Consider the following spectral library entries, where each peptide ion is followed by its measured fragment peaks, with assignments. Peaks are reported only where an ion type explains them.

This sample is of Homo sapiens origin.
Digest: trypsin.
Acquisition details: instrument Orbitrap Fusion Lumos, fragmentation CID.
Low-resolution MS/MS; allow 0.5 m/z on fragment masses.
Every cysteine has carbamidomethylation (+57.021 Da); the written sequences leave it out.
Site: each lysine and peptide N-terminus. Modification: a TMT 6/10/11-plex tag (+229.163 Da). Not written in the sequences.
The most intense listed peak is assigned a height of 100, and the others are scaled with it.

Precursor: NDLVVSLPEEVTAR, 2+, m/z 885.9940
459.27 (69%) (b(2)) / 572.35 (42%) (b(3)) / 575.38 (21%) (y(5)) / 671.44 (81%) (b(4)) / 672.34 (15%) (b(4) isotope)
770.51 (51%) (b(5)) / 801.48 (63%) (y(7)) / 839.49 (21%) (b(6)-H2O) / 857.56 (25%) (b(6)) / 877.23 (39%) (prec-H2O++)
914.58 (16%) (y(8)) / 952.55 (50%) (b(7)-H2O) / 970.64 (26%) (b(7)) / 1001.60 (55%) (y(9)) / 1067.58 (47%) (b(8))
1068.55 (26%) (b(8) isotope) / 1100.61 (100%) (y(10)) / 1199.77 (58%) (y(11)) / 1312.83 (95%) (y(12)) / 1325.76 (13%) (b(10))
1427.84 (18%) (y(13))
Chance of being right: 0.99

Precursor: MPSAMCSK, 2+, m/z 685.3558
333.29 (12%) (a(1)) / 359.25 (3%) (y(1)-NH3) / 361.24 (28%) (b(1)) / 376.29 (3%) (y(1)) / 463.34 (5%) (y(2))
505.41 (15%) (y(7)++) / 545.33 (2%) (b(3)) / 588.42 (3%) (a(4)) / 616.40 (4%) (b(4)) / 623.39 (7%) (y(3))
676.49 (8%) (prec-H2O++) / 747.44 (3%) (b(5)) / 754.44 (6%) (y(4)) / 825.49 (4%) (y(5)) / 907.41 (2%) (b(6))
912.52 (5%) (y(6)) / 994.42 (2%) (b(7)) / 1009.64 (100%) (y(7))
Chance of being right: 0.99